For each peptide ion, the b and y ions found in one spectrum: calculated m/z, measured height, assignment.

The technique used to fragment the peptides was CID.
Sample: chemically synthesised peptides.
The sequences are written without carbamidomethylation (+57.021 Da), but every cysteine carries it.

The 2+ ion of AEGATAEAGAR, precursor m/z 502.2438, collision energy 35
175.119 (66) [y1] 201.087 (368) [b2] 246.156 (53) [y2] 258.108 (171) [b3] 303.178 (210) [y3]
329.146 (329) [b4] 338.175 (39) [y7(2+)] 373.693 (66) [y8(2+)] 374.215 (315) [y4] 402.204 (118) [y9(2+)]
430.193 (197) [b5] 466.725 (171) [y10(2+)] 574.294 (513) [y6] 630.273 (158) [b7] 675.342 (880) [y7]
701.310 (105) [b8] 746.379 (105) [y8] 758.332 (53) [b9] 803.401 (999) [y9] 829.369 (66) [b10]

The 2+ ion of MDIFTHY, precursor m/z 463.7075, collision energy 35
182.081 (220) [y1] 247.075 (649) [b2] 319.140 (140) [y2] 340.674 (80) [y5(2+)] 360.159 (350) [b3]
373.171 (80) [b6(2+)] 420.188 (260) [y3] 507.227 (50) [b4] 567.256 (849) [y4] 608.275 (10) [b5]
680.340 (999) [y5] 745.334 (230) [b6] 795.367 (529) [y6]

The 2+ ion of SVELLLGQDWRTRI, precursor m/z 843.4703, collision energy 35
316.150 (91) [b3] 429.234 (136) [b4] 542.318 (136) [b5] 629.357 (182) [y10(2+)] 655.403 (91) [b6]
685.899 (409) [y11(2+)] 712.424 (91) [b7] 731.431 (999) [y5] 777.923 (227) [b13(2+)] 955.509 (136) [b9]
1031.538 (45) [y8] 1297.690 (45) [b11]

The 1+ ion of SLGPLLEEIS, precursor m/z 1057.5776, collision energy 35
468.282 (30) [b5] 581.366 (110) [b6] 590.303 (20) [y5] 710.408 (140) [b7] 800.440 (120) [y7]
839.451 (470) [b8] 857.461 (340) [y8] 952.535 (999) [b9] 970.546 (10) [y9]

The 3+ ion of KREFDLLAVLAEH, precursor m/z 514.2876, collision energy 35
156.077 (50) [y1] 235.124 (10) [y4(2+)] 284.658 (40) [y5(2+)] 285.119 (70) [y2] 320.177 (30) [y6(2+)]
338.674 (150) [b5(2+)] 356.156 (320) [y3] 376.719 (50) [y7(2+)] 395.216 (270) [b6(2+)] 414.246 (30) [b3]
433.261 (40) [y8(2+)] 451.758 (999) [b7(2+)] 469.241 (559) [y4] 487.277 (719) [b8(2+)] 490.774 (80) [y9(2+)]
536.811 (500) [b9(2+)] 561.314 (30) [b4] 568.309 (589) [y5] 593.353 (210) [b10(2+)] 628.830 (50) [y11(2+)]
639.346 (879) [y6] 676.341 (100) [b5] 693.393 (190) [b12(2+)] 706.880 (20) [y12(2+)] 752.430 (110) [y7]
789.425 (170) [b6] 865.514 (60) [y8] 902.509 (80) [b7] 973.547 (40) [b8] 1072.615 (10) [b9]

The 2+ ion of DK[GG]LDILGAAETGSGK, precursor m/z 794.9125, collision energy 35
291.166 (20) [y3] 348.188 (50) [y4] 358.172 (120) [b2] 435.240 (20) [b7(2+)] 449.235 (140) [y5]
471.256 (240) [b3] 578.278 (140) [y6] 586.283 (160) [b4] 649.315 (300) [y7] 699.367 (390) [b5]
720.352 (170) [y8] 721.860 (30) [b14(2+)] 737.399 (170) [y14(2+)] 777.374 (999) [y9] 812.451 (390) [b6]
869.473 (90) [b7] 890.458 (699) [y10] 940.510 (180) [b8] 1003.542 (260) [y11] 1011.547 (90) [b9]
1118.569 (490) [y12] 1140.589 (100) [b10] 1231.653 (430) [y13] 1241.637 (50) [b11] 1298.659 (10) [b12]
1385.691 (20) [b13] 1442.712 (10) [b14]